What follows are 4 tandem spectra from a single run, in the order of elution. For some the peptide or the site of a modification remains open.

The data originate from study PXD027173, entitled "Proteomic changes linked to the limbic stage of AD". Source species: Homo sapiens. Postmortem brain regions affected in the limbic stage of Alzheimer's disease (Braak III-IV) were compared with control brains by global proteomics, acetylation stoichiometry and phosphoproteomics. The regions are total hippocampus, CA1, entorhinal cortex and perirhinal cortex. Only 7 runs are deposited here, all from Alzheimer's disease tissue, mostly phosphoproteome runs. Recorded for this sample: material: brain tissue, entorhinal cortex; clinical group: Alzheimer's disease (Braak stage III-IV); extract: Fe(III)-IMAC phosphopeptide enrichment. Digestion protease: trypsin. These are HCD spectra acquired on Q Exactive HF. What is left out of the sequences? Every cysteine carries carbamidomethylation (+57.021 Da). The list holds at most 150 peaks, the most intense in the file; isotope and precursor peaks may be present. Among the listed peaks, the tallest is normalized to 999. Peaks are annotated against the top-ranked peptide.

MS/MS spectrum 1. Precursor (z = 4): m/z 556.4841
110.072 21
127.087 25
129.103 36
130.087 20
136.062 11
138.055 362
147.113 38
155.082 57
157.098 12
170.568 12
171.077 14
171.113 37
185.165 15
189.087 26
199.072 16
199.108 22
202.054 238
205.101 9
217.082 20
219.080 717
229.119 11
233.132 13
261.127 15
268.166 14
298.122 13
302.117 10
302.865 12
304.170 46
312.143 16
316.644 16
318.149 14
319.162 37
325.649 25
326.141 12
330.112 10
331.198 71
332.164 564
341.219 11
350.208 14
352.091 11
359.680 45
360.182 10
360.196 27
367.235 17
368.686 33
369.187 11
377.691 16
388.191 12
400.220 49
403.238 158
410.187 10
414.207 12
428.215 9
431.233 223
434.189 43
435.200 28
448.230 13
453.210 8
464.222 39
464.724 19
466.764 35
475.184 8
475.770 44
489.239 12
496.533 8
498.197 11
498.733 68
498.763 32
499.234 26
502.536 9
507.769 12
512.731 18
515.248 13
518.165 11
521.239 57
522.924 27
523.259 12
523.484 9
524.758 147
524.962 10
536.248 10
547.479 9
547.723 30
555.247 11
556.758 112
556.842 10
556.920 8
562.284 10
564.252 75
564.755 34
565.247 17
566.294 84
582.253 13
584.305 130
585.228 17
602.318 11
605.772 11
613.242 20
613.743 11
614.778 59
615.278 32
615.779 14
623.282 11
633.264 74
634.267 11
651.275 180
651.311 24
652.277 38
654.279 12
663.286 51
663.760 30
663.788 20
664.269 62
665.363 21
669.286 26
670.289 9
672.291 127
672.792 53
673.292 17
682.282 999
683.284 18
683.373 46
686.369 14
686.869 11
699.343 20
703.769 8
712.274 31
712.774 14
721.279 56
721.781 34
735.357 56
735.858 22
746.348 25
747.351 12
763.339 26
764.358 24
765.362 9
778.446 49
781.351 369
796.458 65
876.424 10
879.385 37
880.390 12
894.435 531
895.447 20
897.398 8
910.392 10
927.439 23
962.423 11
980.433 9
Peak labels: b(6)-H2O (651.275); y(12)-H3PO4²⁺ (672.291); y(9)-H3PO4²⁺ (498.733); y(11)-H3PO4²⁺ (614.778); y(12)²⁺ (721.279); y(12)-H3PO4²⁺ M+1 (672.792); y(4) (434.189); y(8)²⁺ (464.222); b(6)-H2O M+1 (652.277); y(1) (147.113); b(8)-H2O (879.385); y(3) (319.162); y(1)-H2O (129.103); y(12)²⁺ M+1 (721.781); y(11)-H3PO4²⁺ M+1 (615.278); y(12)-H2O²⁺ (712.274); y(9)²⁺ (547.723); y(11)²⁺ (663.760); b(4)-H2O (435.200); a(2) (189.087); y(9)-H3PO4²⁺ M+1 (499.234); b(6) (669.286); b(7)-H2O (764.358); y(8) (927.439); imm H (110.072); y(6) (699.343); y(1)-NH3 (130.087); y(10)²⁺ (613.242); b(2) (217.082); y(8)²⁺ M+1 (464.724); y(12)-H3PO4²⁺ M+2 (673.292); b(10)²⁺ (565.247); b(2)-H2O (199.072); y(12)-H2O²⁺ M+1 (712.774); y(11)-H3PO4²⁺ M+2 (615.779); b(5) (582.253); b(6)-H2O²⁺ (326.141); b(8)-H2O M+1 (880.390); y(10)²⁺ M+1 (613.743); y(5) (562.284); b(9)-H2O (980.433); b(7)-H2O M+1 (765.362); b(6) M+1 (670.289); b(8) (897.398); b(4) (453.210)
Peptide candidates: {"ESVHESIDTMS(ph)PMHKN(deam)GDK": "toss-up, 60%", "none of these": "toss-up, 40%"}

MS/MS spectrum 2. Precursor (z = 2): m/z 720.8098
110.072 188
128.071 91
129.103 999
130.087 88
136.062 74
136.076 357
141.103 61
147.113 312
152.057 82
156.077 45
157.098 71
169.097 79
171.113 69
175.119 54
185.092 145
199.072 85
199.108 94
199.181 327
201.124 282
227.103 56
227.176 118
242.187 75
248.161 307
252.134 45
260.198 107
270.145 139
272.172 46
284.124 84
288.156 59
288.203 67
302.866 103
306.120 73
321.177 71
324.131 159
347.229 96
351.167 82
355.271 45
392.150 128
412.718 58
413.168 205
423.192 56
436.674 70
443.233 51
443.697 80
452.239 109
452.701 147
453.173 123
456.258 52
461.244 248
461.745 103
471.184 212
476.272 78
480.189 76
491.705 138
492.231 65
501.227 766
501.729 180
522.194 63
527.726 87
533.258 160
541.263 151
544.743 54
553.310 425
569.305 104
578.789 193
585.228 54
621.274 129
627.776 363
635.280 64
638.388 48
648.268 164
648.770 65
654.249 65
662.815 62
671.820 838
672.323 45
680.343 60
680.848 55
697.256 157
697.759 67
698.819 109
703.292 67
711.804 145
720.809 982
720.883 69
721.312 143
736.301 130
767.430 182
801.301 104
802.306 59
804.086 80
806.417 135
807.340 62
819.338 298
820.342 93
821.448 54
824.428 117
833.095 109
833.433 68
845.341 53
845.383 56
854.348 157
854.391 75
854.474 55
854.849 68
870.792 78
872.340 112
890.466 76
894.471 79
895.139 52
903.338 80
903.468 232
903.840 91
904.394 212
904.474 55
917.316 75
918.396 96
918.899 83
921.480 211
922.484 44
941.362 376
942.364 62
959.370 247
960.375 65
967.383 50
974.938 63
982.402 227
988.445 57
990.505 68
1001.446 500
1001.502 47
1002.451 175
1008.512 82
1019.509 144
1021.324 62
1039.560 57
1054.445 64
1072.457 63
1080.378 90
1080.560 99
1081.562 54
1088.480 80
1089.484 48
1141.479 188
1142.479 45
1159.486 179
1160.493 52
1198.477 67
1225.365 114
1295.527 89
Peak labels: y(1)-H2O (129.103); precursor²⁺ (720.809); precursor-H3PO4²⁺ (671.820); y(10)²⁺ (627.776); y(1) (147.113); y(10)-H3PO4²⁺ (578.789); imm H (110.072); b(3) (324.131); precursor-H2O²⁺ (711.804); y(9)-H3PO4 (1019.509); precursor²⁺ M+1 (721.312); b(4) (453.173); y(2) (260.198); y(3) (347.229); y(1)-NH3 (130.087); y(4) (476.272); y(8)-H3PO4 (890.466); y(2)-H2O (242.187); b(3)-H2O (306.120); b(6)-H3PO4 (635.280); b(5)-H3PO4 (522.194); y(8) (988.445); y(7) (821.448); precursor-H3PO4²⁺ M+1 (672.323)
Peptide candidates: {"GEHES(ph)LTMESLK": "very likely, 85%", "GEHESLT(ph)MESLK": "long shot, 15%"}
Localization is not certain.
Chemical formula: C56H94N15O25PS
Monoisotopic mass: 1439.6004 Da
Explained intensity: 27%
Bonds covered: 8 of 11
Protein's organism: Homo sapiens

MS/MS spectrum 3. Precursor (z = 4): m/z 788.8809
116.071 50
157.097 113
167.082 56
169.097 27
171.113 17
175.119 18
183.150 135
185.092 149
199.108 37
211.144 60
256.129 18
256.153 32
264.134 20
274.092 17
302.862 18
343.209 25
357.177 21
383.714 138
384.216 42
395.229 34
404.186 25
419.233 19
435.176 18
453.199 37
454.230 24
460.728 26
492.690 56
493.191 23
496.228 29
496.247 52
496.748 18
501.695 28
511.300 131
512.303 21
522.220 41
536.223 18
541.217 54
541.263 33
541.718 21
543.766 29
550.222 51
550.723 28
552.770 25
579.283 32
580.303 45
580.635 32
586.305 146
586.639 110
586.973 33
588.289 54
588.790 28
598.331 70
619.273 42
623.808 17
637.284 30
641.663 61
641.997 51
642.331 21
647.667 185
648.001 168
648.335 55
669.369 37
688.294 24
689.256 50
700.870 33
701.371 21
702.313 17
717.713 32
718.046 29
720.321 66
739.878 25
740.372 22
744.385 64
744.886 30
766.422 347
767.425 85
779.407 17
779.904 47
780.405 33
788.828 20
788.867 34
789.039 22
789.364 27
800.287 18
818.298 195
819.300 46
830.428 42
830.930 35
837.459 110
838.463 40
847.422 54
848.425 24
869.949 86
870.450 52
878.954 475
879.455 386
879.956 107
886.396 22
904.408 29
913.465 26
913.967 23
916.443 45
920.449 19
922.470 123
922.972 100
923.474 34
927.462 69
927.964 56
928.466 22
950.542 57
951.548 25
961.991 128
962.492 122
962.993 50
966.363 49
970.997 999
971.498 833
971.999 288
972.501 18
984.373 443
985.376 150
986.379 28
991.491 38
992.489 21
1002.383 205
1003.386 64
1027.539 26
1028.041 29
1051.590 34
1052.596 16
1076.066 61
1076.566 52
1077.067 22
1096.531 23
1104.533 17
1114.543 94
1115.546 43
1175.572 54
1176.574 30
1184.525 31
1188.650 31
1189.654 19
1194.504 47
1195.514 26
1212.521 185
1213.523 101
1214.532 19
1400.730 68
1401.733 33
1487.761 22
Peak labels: b(9)-H2O (984.373); y(8) (766.422); b(9) (1002.383); b(7) (818.298); b(11) (1212.521); b(9)-H2O M+1 (985.376); PS internal (185.092); y(8)²⁺ (383.714); PL-CO internal (183.150); y(5) (511.300); y(20)-NH3²⁺ (961.991); y(20)-NH3²⁺ M+1 (962.492); PS-CO internal (157.097); y(9) (837.459); b(11) M+1 (1213.523); b(11)-H3PO4 (1114.543); y(18)-NH3²⁺ (869.949); y(8) M+1 (767.425); y(6) (598.331); b(7)-H3PO4 (720.321); b(9) M+1 (1003.386); PL internal (211.144); y(10) (950.542); PS-H2O internal (167.082); y(18)-NH3²⁺ M+1 (870.450); b(6) (689.256); y(20)-NH3²⁺ M+2 (962.993); b(11)-H2O (1194.504); b(7) M+1 (819.300); b(11)-H3PO4 M+1 (1115.546); y(8)²⁺ M+1 (384.216); y(9) M+1 (838.463); y(7) (669.369); b(2) (199.108); PPEE internal (453.199); y(11) (1051.590); PSPL internal (395.229); PSPTAS internal (541.263); y(5)²⁺ (256.153); a(11) (1184.525); y(12) (1188.650); PPEEPS internal (637.284); b(9)-H3PO4 (904.408); b(9)-H2O M+2 (986.379); AP internal (169.097); y(19)-NH3²⁺ (913.465); b(11)-H2O M+1 (1195.514); y(3) (343.209); y(10) M+1 (951.548); PSPTA internal (454.230); y(19)-NH3²⁺ M+1 (913.967); y(5) M+1 (512.303); SPTA internal (357.177); y(12) M+1 (1189.654); b(11) M+2 (1214.532); y(9)²⁺ (419.233); ASP internal (256.129); y(1) (175.119); b(7)-H2O (800.287); a(2) (171.113); y(11) M+1 (1052.596)
Peptide candidates: {"TPS(ph)PPEEPSPLPSPTASPNHTLAPASPAPAR via the M+1 peak": "very likely, 90%"}
Chemical formula: C135H212N37O48P
Monoisotopic mass: 3150.5023 Da
Explained intensity: 40%
Bonds covered: 15 of 30

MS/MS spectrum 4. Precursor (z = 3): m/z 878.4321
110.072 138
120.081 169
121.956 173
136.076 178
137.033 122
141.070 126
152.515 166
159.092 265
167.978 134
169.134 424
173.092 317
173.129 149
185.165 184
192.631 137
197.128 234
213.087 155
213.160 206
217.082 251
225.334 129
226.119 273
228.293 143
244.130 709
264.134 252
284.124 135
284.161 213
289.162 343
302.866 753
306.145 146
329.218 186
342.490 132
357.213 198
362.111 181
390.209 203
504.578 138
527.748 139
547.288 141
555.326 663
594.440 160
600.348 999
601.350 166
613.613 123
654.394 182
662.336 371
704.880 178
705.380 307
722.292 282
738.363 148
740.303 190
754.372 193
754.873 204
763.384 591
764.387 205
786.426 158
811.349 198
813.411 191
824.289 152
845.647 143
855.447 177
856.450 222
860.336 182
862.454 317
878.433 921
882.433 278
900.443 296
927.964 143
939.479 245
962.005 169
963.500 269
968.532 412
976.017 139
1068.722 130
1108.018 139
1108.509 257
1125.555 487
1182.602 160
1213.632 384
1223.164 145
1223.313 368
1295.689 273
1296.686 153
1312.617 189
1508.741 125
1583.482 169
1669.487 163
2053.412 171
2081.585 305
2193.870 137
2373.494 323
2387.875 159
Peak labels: y(6) (600.348); b(11) (1125.555); y(9)-H3PO4 (968.532); y(12)-H3PO4 (1213.632); y(3) (289.162); y(14)-H3PO4²⁺ (705.380); b(9) (900.443); b(9)-H2O (882.433); imm W (159.092); y(8)-H3PO4 M+1 (856.450); PVS internal (284.161); b(2) (213.160); y(14)²⁺ M+1 (754.873); y(4) (390.209); y(14)²⁺ (754.372); b(8) (813.411); a(2) (185.165); y(8)-H3PO4 (855.447); y(6) M+1 (601.350); y(7) (786.426)
Peptide candidates: {"IVSAGEQQSPQPVSSALS(ph)WPITGGR via the M+1 peak": "very likely, 90%"}
Chemical formula: C111H179N32O40P
Monoisotopic mass: 2631.2694 Da
Explained intensity: 27%
Bonds covered: 8 of 24
Protein's organism: Homo sapiens